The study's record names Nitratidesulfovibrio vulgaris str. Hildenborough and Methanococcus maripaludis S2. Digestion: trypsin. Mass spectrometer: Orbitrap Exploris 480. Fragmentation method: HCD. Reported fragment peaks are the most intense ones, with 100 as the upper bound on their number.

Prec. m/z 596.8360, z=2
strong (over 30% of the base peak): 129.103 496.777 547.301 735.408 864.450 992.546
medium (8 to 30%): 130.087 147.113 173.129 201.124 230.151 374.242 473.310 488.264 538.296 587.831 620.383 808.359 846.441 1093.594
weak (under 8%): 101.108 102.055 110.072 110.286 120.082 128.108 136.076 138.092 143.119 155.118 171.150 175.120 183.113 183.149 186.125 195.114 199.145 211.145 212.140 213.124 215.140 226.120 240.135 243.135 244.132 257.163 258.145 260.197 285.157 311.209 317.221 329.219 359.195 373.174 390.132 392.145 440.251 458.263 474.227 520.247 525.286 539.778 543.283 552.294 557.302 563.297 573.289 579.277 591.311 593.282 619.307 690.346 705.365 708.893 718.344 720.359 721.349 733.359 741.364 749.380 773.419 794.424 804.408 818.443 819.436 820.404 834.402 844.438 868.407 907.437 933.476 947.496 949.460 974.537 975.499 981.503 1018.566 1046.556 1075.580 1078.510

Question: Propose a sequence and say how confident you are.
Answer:
1) VTKEDFVGGLK | 0.99

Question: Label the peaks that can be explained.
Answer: K immonium 101.108, E immonium 102.055, F immonium 120.082, y1-H2O 129.103, y1-NH3 130.087, y1 147.113, a2 173.129, b2-H2O 183.113, b2 201.124, internal-TK-H2O 212.140, internal-TK 230.151, internal-KE-H2O 240.135, internal-KE 258.145, y2 260.197, b3-H2O 311.209, y3 317.221, b3 329.219, internal-TKE 359.195, internal-KED 373.174, y4 374.242, internal-EDF 392.145, b4-H2O 440.251, b4 458.263, y5 473.310, y9-NH3^2+ 488.264, y9^2+ 496.777, internal-KEDF 520.247, y10-H2O^2+ 538.296, y10^2+ 547.301, b5 573.289, parent-H2O^2+ 587.831, y6 620.383, b6 720.359, y7 735.408, b7 819.436, y8-H2O 846.441, y8 864.450, b9 933.476, y9-H2O 974.537, y9 992.546, a10 1018.566, b10 1046.556, y10-H2O 1075.580, y10 1093.594